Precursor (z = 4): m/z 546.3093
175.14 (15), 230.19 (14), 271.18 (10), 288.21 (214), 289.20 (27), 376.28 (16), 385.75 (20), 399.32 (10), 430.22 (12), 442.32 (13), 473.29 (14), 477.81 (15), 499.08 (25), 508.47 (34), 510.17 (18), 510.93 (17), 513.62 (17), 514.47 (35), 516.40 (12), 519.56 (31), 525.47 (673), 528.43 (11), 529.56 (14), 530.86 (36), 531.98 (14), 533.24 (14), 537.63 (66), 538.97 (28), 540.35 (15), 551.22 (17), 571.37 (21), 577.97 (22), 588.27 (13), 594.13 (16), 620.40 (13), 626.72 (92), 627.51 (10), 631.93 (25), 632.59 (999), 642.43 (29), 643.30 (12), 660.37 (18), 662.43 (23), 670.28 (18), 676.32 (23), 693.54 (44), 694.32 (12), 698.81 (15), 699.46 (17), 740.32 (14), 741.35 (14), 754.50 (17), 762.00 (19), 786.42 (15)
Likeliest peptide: (tmt)-LVESQLEK(tmt)HQEDLR
Confidence in the match: 99%
Molecular formula: C89[13C]8H162N24[15N]2O30; Calculated monoisotopic mass: 2181.2159 Da; Explained intensity: 47%; Backbone bonds with an ion: 4 of 13; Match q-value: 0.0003; Protein: Asialoglycoprotein receptor 1 (Asgr1, P02706); Precursor neutral mass: 2181.208 Da; Order not fixed by the main ion series: L1-E3, S4-E7, H9-D12, L13-R14
Fragment annotation:
- 288.21: y2
- 577.97: y7++
- 571.37: b3
- 693.54: b8++
- 632.59: b12+++
- 626.72: b12-H2O+++ or b12-NH3+++

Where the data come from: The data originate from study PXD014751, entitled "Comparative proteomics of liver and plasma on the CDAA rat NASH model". Material from Rattus norvegicus was analysed. Conditions of this sample: strain: Han Wistar (RjHan:WI); time: 12 weeks on diet; diet: CDAA and CSAA animals mixed in one TMT plex. Proteins were subjected to digestion with trypsin. Precursors were fragmented using CID; instrument: Orbitrap Fusion Lumos. MS2 resolution: low (0.5 m/z tolerance).